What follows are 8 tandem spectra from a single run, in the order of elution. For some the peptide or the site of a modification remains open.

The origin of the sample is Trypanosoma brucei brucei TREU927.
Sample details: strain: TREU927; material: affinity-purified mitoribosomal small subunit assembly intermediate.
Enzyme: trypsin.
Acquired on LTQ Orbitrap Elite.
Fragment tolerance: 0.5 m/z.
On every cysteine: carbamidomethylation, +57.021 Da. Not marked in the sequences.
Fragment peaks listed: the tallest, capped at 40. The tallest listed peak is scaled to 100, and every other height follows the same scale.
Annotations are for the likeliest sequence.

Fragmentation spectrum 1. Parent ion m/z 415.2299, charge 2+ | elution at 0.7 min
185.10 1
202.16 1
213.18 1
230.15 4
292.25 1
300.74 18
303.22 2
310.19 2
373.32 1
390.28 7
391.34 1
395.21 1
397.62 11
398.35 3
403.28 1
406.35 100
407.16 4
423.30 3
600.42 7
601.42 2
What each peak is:
b2+: 230.15
y5++: 300.74
y3+: 390.28
y3+ M+1: 391.34
parent-H2O++: 406.35
b4-NH3+: 423.30
y5+: 600.42
y5+ M+1: 601.42
Proposed sequence: QTPLSQR (more likely than not, 65%)

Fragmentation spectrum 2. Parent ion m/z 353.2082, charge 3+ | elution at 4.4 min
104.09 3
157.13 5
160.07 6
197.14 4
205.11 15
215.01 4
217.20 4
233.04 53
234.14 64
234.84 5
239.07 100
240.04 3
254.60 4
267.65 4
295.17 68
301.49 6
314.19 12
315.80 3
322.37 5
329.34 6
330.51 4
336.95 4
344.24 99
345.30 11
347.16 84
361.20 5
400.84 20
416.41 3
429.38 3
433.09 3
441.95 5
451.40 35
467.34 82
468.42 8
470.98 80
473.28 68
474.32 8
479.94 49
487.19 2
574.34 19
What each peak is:
b7++: 315.80
y6++: 344.24
parent-H2O+++: 347.16
y7++: 400.84
y8++: 451.40
y9++: 479.94
Proposed sequence: VGTLASTRPR (highly likely, 85%)
Backbone bonds with an ion: 5 of 9

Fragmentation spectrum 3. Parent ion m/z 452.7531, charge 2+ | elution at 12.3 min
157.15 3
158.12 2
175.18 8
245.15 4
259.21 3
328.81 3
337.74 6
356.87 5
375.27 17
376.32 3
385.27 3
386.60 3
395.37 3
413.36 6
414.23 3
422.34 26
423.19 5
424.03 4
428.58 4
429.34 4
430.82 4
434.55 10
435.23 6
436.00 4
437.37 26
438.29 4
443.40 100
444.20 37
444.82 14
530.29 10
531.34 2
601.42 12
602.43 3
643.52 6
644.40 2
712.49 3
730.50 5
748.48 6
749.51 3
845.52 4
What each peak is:
y1-H2O+: 157.15
y1+: 175.18
y2-NH3+: 245.15
y3+: 375.27
y3+ M+1: 376.32
parent-H2O++: 443.40
b4+: 530.29
b4+ M+1: 531.34
y5+: 601.42
y5+ M+1: 602.43
b5+: 643.52
b5+ M+1: 644.40
b6-H2O+: 712.49
y6+: 748.48
y6+ M+1: 749.51
Proposed sequence: RFPELSR (highly likely, 85%)
Backbone bonds with an ion: 5 of 6

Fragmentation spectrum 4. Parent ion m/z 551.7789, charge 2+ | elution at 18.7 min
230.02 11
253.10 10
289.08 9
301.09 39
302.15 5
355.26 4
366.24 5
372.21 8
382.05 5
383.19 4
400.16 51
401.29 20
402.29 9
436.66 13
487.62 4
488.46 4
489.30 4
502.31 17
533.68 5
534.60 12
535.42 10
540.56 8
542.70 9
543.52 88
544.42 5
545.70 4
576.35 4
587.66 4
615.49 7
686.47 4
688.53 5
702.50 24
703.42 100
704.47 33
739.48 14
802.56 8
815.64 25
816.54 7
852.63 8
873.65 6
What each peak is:
b2+: 230.02
b3+: 301.09
a4+: 372.21
b4-H2O+: 382.05
b4+: 400.16
parent-H2O++: 542.70
y6+: 703.42
y6+ M+1: 704.47
y7+: 802.56
Proposed sequence: DNAVPFQSPK (about even, 45%)

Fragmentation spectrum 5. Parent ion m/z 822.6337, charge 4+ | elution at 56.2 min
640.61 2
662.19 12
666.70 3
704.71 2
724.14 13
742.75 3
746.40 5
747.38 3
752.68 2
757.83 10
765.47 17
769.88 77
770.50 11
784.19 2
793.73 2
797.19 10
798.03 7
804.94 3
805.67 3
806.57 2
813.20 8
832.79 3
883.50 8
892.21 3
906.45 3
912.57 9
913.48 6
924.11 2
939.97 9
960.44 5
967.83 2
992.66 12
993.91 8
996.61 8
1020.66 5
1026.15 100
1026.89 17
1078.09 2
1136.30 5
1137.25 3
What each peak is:
y16+++: 662.19
y17+++ or b12-H2O++: 724.14
y18+++: 757.83
y13++: 797.19
y15++: 912.57
y16++: 992.66
y25+++: 1026.15
Proposed sequence: VLPTWAHIVTWCCATCGCQWSARPVDR (highly likely, 90%)
Backbone bonds with an ion: 5 of 26

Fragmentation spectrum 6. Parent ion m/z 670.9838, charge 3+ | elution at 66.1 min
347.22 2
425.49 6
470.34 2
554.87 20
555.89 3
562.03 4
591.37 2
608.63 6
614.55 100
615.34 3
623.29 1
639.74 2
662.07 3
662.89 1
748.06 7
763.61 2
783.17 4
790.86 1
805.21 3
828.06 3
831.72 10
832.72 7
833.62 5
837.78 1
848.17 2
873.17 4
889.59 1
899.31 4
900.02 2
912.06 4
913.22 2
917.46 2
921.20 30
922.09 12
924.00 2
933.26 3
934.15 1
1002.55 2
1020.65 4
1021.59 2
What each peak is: nothing assigned
Proposed sequence: not identified

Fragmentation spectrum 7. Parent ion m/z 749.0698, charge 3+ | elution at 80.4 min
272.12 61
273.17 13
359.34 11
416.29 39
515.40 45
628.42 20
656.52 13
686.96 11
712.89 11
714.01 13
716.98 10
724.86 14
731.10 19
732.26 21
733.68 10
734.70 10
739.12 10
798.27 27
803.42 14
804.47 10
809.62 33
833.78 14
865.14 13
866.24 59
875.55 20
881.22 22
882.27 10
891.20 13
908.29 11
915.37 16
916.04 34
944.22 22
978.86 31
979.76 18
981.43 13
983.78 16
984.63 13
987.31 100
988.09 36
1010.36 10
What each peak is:
y3+: 359.34
y4+: 416.29
y5+: 515.40
y6+: 628.42
b15++: 809.62
b16++: 866.24
b17++: 915.37
b18++: 944.22
Proposed sequence: AQEVLNSFEQSEAALLVGALR (about even, 60%)

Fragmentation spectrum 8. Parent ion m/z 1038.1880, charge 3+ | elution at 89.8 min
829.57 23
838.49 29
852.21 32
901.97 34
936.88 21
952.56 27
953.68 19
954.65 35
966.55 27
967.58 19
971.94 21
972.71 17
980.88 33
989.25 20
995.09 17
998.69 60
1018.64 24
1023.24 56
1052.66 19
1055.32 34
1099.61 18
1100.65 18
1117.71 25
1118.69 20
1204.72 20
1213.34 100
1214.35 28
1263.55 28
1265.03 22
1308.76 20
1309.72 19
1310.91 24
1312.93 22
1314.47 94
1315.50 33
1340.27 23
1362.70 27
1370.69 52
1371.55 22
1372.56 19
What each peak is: nothing assigned
Proposed sequence: not identified